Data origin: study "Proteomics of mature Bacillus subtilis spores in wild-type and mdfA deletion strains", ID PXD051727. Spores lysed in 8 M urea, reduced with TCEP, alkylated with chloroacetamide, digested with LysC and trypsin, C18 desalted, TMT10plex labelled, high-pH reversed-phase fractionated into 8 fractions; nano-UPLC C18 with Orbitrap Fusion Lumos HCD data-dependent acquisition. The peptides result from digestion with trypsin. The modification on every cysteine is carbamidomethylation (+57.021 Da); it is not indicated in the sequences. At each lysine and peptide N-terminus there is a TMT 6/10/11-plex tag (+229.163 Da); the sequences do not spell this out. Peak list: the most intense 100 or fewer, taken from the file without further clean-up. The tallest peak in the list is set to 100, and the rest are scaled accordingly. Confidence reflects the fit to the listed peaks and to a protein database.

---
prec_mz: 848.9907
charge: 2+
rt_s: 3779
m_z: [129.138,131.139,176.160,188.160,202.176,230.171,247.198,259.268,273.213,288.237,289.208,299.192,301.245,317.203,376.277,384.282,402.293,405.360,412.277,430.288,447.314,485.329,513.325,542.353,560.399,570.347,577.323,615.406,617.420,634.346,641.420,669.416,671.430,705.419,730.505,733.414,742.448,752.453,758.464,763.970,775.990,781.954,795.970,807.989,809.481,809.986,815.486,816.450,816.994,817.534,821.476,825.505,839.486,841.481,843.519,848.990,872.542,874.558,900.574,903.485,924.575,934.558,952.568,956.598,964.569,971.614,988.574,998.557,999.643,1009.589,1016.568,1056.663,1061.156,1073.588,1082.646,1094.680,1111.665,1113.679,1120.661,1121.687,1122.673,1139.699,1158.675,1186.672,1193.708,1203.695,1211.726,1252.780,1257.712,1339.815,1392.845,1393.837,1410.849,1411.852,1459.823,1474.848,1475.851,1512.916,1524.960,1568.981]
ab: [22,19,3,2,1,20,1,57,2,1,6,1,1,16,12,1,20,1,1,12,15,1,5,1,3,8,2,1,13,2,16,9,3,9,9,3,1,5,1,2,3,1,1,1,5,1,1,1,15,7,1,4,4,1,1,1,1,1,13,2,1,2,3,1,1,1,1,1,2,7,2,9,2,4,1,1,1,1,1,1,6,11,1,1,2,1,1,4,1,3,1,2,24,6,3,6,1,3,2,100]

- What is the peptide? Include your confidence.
  SIM[+15.9949]GVM[+15.9949]SLGIAK (0.99)

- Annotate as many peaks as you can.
    129.14 tag reporter
  131.14 tag reporter
  230.17 intact tag
  289.21 a1
  317.20 b1
  376.28 y1
  402.29 a2
  412.28 b2-H2O
  430.29 b2
  447.31 y2
  513.33 b3-CH4SO
  560.40 y3
  570.35 b4-CH4SO
  577.32 b3
  617.42 y4
  634.35 b4
  669.42 b5-CH4SO
  705.42 a5
  730.51 y5
  733.41 b5
  816.45 b6-CH4SO
  816.99 precursor-CH4SO(2+)
  817.53 y6
  848.99 precursor(2+)
  900.57 y7-CH4SO
  903.49 b7-CH4SO
  964.57 y7
  999.64 y8-CH4SO
  1016.57 b8-CH4SO
  1056.66 y9-CH4SO
  1073.59 b9-CH4SO
  1120.66 y9
  1186.67 b10-CH4SO
  1203.70 y10-CH4SO
  1257.71 b11-CH4SO

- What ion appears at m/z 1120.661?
  mz=1120.661; ion=y9; description=the last 9 residues (GVMSLGIAK), charge 1+

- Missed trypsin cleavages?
  No site was missed.

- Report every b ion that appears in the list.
  b1, b2, b3, b4 and b5.

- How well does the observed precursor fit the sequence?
  The error is 0.0 ppm relative to the theoretical m/z of 848.9907.